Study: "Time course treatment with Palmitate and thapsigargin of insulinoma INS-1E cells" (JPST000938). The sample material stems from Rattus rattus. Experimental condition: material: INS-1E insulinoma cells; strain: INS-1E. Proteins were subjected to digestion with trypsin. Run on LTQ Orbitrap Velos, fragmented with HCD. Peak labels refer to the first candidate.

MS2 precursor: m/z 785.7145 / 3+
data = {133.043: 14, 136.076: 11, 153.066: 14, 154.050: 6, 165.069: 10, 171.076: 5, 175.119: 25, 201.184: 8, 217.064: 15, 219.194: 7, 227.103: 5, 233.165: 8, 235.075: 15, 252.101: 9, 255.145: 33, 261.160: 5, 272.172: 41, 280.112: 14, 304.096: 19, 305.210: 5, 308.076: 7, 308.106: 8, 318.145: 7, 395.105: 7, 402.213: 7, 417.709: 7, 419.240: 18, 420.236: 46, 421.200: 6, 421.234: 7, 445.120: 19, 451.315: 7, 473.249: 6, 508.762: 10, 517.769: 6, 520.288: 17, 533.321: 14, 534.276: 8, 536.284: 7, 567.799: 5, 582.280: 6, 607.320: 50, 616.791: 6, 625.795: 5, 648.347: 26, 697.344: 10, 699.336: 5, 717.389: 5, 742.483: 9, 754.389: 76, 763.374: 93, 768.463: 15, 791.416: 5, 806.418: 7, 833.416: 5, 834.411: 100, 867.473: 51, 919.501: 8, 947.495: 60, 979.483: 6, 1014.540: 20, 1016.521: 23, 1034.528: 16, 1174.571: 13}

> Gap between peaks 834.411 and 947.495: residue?
The gap amounts to 113.084; the matching residue is leucine or isoleucine (L/I) at residue mass 113.084.

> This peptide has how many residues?
17 amino acid residues.

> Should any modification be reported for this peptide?
Yes. To report: an iTRAQ 8-plex tag on the N-terminus, oxidation on M8 and carbamidomethylation on C9.

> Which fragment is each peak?
y1 175.119; y2 272.172; y3 419.240; y4 520.288; y5 607.320; y6 754.389; y7 867.473; y8 1014.540; y9 1174.571; b1 420.236; b2 533.321; b3 648.347; b4 763.374; b5 834.411; b6 947.495; b7 1034.528; y2-NH3 255.145; y3-NH3 402.213; b7-H2O 1016.521; a5 806.418; a6 919.501; internal SM[Oxidation]-H2O 217.064; internal FL-CO 233.165; internal SM[Oxidation] 235.075; internal FL 261.160; internal C[Carbamidomethyl]F-CO 280.112; internal M[Oxidation]C[Carbamidomethyl] 308.076; internal C[Carbamidomethyl]F 308.106; internal SM[Oxidation]C[Carbamidomethyl] 395.105; immonium C(cam) 133.043; whole tag 305.210; b1 13C 421.234

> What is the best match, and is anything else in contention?
[iTRAQ8plex]-DLDDALSM[Oxidation]C[Carbamidomethyl]FLFSTFPR
P(correct): 0.99

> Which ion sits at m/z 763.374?
Ion b4 is the peak at m/z 763.374: the first 4 residues (DLDD), charge 1+.